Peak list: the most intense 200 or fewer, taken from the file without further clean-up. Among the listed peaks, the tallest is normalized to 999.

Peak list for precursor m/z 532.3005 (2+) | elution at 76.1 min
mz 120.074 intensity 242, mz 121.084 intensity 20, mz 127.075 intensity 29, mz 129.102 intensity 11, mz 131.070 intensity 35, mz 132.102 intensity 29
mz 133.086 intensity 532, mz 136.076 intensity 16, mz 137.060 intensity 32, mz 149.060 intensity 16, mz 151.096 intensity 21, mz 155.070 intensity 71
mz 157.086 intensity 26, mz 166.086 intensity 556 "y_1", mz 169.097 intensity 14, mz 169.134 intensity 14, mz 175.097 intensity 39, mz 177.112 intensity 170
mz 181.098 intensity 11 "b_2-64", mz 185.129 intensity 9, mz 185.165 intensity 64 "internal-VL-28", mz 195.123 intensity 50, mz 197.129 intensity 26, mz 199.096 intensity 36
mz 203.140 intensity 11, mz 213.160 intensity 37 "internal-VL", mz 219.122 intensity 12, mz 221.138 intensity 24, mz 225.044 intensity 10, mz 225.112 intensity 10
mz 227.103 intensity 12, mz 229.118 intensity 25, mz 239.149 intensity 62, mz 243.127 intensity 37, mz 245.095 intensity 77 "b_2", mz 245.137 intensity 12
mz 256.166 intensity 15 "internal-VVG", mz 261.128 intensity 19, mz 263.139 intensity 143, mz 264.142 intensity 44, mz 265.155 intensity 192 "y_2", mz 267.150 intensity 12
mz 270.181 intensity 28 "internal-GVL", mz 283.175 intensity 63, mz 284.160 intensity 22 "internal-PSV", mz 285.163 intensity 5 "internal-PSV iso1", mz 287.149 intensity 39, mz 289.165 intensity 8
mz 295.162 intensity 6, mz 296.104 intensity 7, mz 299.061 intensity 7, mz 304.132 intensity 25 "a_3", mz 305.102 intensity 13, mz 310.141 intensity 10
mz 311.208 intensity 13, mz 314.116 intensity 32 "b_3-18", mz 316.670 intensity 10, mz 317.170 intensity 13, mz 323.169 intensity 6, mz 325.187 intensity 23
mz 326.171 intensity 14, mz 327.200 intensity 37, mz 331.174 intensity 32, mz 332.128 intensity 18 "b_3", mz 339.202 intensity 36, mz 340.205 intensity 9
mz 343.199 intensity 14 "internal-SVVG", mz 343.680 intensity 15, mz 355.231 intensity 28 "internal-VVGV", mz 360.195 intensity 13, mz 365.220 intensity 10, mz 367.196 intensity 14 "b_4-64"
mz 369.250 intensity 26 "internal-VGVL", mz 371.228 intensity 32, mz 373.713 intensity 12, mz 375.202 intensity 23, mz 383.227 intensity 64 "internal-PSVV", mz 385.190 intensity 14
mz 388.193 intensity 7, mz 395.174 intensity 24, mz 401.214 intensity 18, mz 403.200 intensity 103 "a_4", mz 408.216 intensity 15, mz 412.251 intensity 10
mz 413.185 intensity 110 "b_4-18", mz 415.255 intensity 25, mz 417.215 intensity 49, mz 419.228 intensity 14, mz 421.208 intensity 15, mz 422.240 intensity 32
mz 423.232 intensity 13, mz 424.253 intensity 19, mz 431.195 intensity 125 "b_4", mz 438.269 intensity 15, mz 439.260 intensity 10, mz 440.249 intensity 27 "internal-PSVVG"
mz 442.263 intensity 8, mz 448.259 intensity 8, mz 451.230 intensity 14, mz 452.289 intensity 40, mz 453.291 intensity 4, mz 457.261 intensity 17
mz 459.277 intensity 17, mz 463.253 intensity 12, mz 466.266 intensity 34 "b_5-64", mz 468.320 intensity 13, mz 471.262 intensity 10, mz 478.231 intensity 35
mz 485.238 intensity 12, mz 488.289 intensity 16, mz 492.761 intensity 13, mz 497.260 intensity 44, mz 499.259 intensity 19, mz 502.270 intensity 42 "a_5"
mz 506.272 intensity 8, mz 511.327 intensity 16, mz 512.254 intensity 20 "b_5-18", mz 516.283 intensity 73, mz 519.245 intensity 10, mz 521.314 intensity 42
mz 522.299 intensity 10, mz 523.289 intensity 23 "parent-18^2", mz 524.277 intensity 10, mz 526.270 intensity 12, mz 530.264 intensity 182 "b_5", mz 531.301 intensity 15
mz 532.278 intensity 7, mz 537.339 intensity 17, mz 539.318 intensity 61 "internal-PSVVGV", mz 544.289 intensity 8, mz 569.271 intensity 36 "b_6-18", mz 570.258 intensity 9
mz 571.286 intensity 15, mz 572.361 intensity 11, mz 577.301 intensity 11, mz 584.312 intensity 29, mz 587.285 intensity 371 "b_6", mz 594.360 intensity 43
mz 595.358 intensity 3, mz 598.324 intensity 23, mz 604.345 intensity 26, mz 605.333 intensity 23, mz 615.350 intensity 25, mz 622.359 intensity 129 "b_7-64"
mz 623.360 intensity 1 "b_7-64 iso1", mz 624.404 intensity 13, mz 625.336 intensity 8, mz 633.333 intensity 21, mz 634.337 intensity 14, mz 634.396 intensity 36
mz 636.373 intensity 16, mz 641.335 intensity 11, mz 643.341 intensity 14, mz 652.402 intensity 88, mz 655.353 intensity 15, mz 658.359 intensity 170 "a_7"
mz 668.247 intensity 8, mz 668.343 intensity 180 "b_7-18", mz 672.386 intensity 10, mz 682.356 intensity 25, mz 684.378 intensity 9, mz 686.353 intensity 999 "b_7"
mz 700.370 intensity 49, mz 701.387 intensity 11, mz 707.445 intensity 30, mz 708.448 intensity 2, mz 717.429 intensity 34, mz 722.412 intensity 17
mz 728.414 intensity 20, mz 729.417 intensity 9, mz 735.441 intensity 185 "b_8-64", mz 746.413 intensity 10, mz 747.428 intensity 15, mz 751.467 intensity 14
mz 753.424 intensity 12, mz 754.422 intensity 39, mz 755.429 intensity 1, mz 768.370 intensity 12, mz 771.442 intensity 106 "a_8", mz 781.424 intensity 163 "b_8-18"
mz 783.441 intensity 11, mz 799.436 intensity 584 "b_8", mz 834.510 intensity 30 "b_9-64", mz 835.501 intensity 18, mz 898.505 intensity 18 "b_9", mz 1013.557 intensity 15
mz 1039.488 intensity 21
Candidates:
* M(+15.99)PSVVGVLVF | 99%
Molecular formula: C50H82N10O13S
Calculated mass: 1062.5784 Da
Precursor mass error: +7.6 ppm
Explained intensity: 55%
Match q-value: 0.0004
Protein's organism: Homo sapiens
Observed mass: 1062.586 Da

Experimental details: Taxonomy: Homo sapiens. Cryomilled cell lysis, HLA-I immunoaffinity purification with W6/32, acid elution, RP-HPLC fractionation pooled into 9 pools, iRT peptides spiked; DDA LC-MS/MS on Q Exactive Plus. Proteolytic digestion was not part of the sample preparation.